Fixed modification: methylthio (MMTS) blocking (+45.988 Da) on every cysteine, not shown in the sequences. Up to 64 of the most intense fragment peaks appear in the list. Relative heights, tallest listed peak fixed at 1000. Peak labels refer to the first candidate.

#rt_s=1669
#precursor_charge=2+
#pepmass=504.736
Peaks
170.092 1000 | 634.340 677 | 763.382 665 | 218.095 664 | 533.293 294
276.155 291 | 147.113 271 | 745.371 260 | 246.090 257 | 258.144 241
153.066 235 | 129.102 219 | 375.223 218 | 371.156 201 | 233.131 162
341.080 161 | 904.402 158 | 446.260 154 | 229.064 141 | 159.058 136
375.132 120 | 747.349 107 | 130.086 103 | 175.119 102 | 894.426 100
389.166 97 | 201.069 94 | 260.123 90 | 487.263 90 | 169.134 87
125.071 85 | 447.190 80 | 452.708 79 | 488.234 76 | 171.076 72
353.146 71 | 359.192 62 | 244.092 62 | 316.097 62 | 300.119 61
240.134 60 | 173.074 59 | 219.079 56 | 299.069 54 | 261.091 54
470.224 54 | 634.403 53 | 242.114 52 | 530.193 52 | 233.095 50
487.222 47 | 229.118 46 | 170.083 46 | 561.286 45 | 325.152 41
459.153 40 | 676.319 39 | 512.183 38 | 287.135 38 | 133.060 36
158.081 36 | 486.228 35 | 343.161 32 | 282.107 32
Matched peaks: 129.102: y1-H2O+ | 130.086: y1-NH3+ | 147.113: y1+ | 218.095: a2+ | 229.064: b2-NH3+ | 229.118: int VE | 233.095: int ME-CO | 242.114: int TSA-H2O | 246.090: b2+ | 258.144: y2-H2O+ | 260.123: int TSA | 261.091: int ME | 276.155: y2+ | 359.192: int TSAV | 375.132: b3+ | 375.223: y3+ | 389.166: int ETSA | 446.260: y4+ | 459.153: b4-NH3+ | 533.293: y5+ | 634.340: y6+ | 745.371: y7-H2O+ | 763.382: y7+ | 894.426: y8+
Top hit: NMETSAVEK
Certainty: 0.99
Modifications: none | Theoretical neutral mass: 1007.4594 Da | Matched intensity: 56% | Bond coverage: 8 of 8 | Observed mass: 1007.457 Da | Stretches of unproven order: none

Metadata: The biological material was derived from Marchantia polymorpha. The protease used was trypsin. The spectra come from Orbitrap Exploris 480, and fragmentation was by HCD.